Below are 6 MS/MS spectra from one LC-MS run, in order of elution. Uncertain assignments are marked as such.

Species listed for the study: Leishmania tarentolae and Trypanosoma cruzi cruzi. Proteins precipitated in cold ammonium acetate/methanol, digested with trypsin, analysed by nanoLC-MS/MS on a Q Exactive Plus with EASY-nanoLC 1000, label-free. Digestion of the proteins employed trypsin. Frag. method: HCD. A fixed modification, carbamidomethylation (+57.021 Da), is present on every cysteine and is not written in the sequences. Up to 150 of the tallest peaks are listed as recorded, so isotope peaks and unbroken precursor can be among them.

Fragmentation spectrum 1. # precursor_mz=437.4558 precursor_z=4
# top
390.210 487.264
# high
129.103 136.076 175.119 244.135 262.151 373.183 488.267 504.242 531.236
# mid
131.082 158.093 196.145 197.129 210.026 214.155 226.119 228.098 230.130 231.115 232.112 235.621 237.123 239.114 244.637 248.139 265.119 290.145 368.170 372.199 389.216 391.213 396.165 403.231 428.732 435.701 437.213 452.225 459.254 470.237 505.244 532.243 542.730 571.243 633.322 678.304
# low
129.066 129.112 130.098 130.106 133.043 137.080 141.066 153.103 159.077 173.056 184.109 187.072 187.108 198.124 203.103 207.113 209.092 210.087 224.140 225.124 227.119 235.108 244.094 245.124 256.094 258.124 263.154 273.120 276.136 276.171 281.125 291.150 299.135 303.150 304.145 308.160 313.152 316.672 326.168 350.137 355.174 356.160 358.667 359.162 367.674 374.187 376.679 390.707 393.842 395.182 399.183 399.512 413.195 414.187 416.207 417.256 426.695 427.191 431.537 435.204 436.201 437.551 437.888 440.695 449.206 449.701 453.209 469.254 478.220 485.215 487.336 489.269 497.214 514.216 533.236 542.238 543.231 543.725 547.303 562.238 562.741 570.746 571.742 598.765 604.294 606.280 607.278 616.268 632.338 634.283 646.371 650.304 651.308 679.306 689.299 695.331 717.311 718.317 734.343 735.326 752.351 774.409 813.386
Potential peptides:
- QFHTHTYADGTPQSR as its M+1 isotope [0.99]
Elemental formula: C75H108N24O25 | Bonds covered: 8 of 14 | Species: Leishmania tarentolae
Interpreted peaks: 129.112 is imm(R) | 131.082 is GT-28 internal | 136.076 is imm(Y) | 137.080 is imm(Y) iso1 | 141.066 is GT-18 internal | 158.093 is y1-17 | 159.077 is GT internal | 173.056 is DG internal | 175.119 is y1 | 187.072 is AD internal | 198.124 is PQ-28 internal | 207.113 is YA-28 internal | 226.119 is PQ internal | 235.108 is YA internal | 235.621 is y4-17^2 | 237.123 is TY-28 internal | 239.114 is HT internal | 244.094 is ADG internal | 244.135 is y4^2 | 244.637 is y4^2 iso1 | 245.124 is y2-17 | 248.139 is a2 | 258.124 is b2-18 | 262.151 is y2 | 263.154 is y2 iso1 | 265.119 is TY internal | 276.136 is b2 | 313.152 is PQS internal | 350.137 is YAD internal | 367.674 is b6-18^2 | 368.170 is b6-17^2 | 372.199 is y3-18 | 373.183 is y3-17 | 374.187 is y3-17 iso1 | 376.679 is b6^2 | 390.210 is y3 | 391.213 is y3 iso1 | 395.182 is b3-18 | 396.165 is b3-17 | 413.195 is b3 | 416.207 is y8^2 | 449.206 is b7-18^2 | 449.701 is b7-17^2 | 469.254 is y4-18 | 470.237 is y4-17 | 485.215 is b8-17^2 | 487.264 is y4 | 488.267 is y4 iso1 | 489.269 is y4 iso2 | 497.214 is b4-17 | 542.238 is b9-18^2 | 542.730 is b9-17^2 | 543.231 is b9-17^2 iso1 | 570.746 is b10-18^2 | 571.243 is b10-17^2 | 571.742 is b10-17^2 iso1 | 734.343 is b6-18 | 735.326 is b6-17 | 752.351 is b6 | 813.386 is y8-18

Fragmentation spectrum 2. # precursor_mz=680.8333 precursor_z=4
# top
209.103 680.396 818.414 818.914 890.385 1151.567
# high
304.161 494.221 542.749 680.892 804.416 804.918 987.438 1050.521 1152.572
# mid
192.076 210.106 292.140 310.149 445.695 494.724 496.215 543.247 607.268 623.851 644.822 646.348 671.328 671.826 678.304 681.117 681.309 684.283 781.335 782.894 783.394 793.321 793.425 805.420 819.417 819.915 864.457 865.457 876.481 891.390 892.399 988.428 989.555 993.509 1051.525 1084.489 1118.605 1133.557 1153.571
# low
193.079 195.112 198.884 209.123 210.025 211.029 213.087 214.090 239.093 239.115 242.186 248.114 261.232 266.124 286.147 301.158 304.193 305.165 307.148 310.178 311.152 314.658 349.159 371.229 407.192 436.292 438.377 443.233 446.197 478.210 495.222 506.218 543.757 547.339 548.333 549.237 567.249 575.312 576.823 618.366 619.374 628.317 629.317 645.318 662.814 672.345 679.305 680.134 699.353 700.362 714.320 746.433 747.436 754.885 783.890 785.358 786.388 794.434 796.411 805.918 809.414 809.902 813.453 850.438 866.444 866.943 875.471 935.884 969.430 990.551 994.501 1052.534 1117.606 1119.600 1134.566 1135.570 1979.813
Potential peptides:
- RQSAQGASPLRPEEGAPPPDATSDER as its M+1 isotope [0.99]
Elemental formula: C111H179N37O43 | Bonds covered: 13 of 25 | Species: Leishmania tarentolae
Interpreted peaks: 286.147 is b5^2 | 304.161 is y2 | 305.165 is y2 iso1 | 314.658 is b6^2 | 407.192 is PPPD internal | 443.233 is b4 | 445.695 is y8^2 | 446.197 is y8^2 iso1 | 494.221 is y9^2 | 494.724 is y9^2 iso1 | 495.222 is y9^2 iso2 | 506.218 is y4 | 542.749 is y10^2 | 543.247 is y10^2 iso1 | 607.268 is y5 | 628.317 is b6 | 629.317 is b6 iso1 | 678.304 is y6 | 679.305 is y6 iso1 | 699.353 is b7 | 700.362 is b7 iso1 | 782.894 is b15^2 | 783.394 is b15^2 iso1 | 783.890 is b15^2 iso2 | 786.388 is b8 | 809.414 is b16-18^2 | 809.902 is b16-17^2 | 818.414 is b16^2 | 818.914 is b16^2 iso1 | 819.417 is b16^2 iso2 | 819.915 is b16^2 iso3 | 866.943 is b17^2 | 890.385 is y8 | 891.390 is y8 iso1 | 892.399 is y8 iso2 | 969.430 is y9-18 | 987.438 is y9 | 1084.489 is y10

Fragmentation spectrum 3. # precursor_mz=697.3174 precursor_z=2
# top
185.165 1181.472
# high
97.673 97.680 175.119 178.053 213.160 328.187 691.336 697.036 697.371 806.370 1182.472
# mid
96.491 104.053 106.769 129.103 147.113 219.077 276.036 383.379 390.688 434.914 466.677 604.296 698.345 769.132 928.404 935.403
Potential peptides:
- LVDMEN[Deamidated]STAQER [0.99]
Elemental formula: C55H92N16O24S | Bonds covered: 6 of 11 | Species: Leishmania tarentolae
Interpreted peaks: 104.053 is imm(M) | 175.119 is y1 | 185.165 is a2 | 213.160 is b2 | 328.187 is b3 | 691.336 is y6 | 806.370 is y7 | 935.403 is y8 | 1181.472 is y10 | 1182.472 is y10 iso1

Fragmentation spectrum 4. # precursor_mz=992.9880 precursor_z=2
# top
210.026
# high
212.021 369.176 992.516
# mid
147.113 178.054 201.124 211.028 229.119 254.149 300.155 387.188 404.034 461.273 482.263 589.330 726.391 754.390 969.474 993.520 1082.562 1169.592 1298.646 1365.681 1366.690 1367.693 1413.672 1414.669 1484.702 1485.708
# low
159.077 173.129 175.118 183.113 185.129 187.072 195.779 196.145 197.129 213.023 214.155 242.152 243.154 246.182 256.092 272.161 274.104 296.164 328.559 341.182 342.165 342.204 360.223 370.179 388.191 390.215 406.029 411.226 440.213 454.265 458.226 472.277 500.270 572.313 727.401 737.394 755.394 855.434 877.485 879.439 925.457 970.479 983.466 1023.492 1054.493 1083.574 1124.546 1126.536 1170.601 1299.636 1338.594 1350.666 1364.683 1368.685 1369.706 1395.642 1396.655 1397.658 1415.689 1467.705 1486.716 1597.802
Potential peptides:
- LDASIADESLNEHQTNVK as its M+1 isotope [0.99]
Elemental formula: C82H134N24O33 | Bonds covered: 16 of 17 | Species: Leishmania tarentolae
Interpreted peaks: 147.113 is y1 | 201.124 is a2 | 229.119 is b2 | 246.182 is y2 | 256.092 is DAS-18 internal | 272.161 is a3 | 274.104 is DAS internal | 300.155 is b3 | 360.223 is y3 | 369.176 is b4-18 | 370.179 is b4-18 iso1 | 387.188 is b4 | 388.191 is b4 iso1 | 461.273 is y4 | 472.277 is a5 | 482.263 is b5-18 | 500.270 is b5 | 589.330 is y5 | 726.391 is y6 | 727.401 is y6 iso1 | 855.434 is y7 | 969.474 is y8 | 970.479 is y8 iso1 | 1082.562 is y9 | 1083.574 is y9 iso1 | 1169.592 is y10 | 1170.601 is y10 iso1 | 1298.646 is y11 | 1395.642 is b13 | 1396.655 is b13 iso1 | 1397.658 is b13 iso2 | 1413.672 is y12 | 1414.669 is y12 iso1 | 1484.702 is y13 | 1485.708 is y13 iso1 | 1486.716 is y13 iso2

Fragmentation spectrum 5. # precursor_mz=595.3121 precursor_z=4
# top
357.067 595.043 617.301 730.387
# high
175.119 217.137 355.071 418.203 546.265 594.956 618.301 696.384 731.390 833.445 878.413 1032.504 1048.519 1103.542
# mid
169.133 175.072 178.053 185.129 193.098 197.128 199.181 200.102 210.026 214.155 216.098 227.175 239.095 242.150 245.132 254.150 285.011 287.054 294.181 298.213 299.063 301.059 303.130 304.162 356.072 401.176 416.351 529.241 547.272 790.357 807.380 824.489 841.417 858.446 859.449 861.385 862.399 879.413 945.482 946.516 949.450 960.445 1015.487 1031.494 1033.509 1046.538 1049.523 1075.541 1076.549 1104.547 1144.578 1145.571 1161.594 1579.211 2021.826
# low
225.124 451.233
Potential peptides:
- QIGAHGGADAVALIASSQIAQNER as its M+1 isotope [0.99]
Elemental formula: C99H165N33O35 | Bonds covered: 15 of 23 | Species: Leishmania tarentolae
Interpreted peaks: 175.072 is SS internal | 175.119 is y1 | 185.129 is AL internal | 199.181 is LI-28 internal | 200.102 is AQ internal | 214.155 is a2 | 216.098 is SQ internal | 225.124 is b2-17 | 227.175 is LI internal | 242.150 is b2 | 245.132 is b5-18^2 | 298.213 is ALI internal | 303.130 is SSQ internal | 304.162 is y2 | 401.176 is y3-17 | 418.203 is y3 | 529.241 is y4-17 | 546.265 is y4 | 547.272 is y4 iso1 | 617.301 is y5 | 618.301 is y5 iso1 | 730.387 is y6 | 731.390 is y6 iso1 | 790.357 is b9-17 | 807.380 is b9 | 841.417 is y7-17 | 858.446 is y7 | 859.449 is y7 iso1 | 861.385 is b10-17 | 878.413 is b10 | 879.413 is b10 iso1 | 945.482 is y8 | 960.445 is b11-17 | 1015.487 is y9-17 | 1031.494 is b12-17 | 1032.504 is y9 | 1033.509 is y9 iso1 | 1048.519 is b12 | 1049.523 is b12 iso1 | 1103.542 is y10 | 1104.547 is y10 iso1 | 1144.578 is b13-17 | 1161.594 is b13

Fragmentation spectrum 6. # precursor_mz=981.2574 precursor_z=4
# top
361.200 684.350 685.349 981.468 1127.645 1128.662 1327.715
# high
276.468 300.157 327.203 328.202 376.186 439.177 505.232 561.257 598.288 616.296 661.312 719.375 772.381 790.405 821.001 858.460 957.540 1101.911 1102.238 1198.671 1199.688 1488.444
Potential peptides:
- LFDELTALGARPDIASVETLHTVLEHAAHQPPEWR as its M+2 isotope [0.55]
- LFDELTALGARPDIASVETLHTVLEHAAHQ[Deamidated]PPEWR as its M+1 isotope [0.05]
- other [0.40]
Interpreted peaks (first sequence): 300.157 is DIA internal | 361.200 is y2 | 376.186 is b3 | 505.232 is b4 | 684.350 is y5 | 685.349 is y5 iso1 | 719.375 is b6 | 772.381 is b7-18 | 790.405 is b7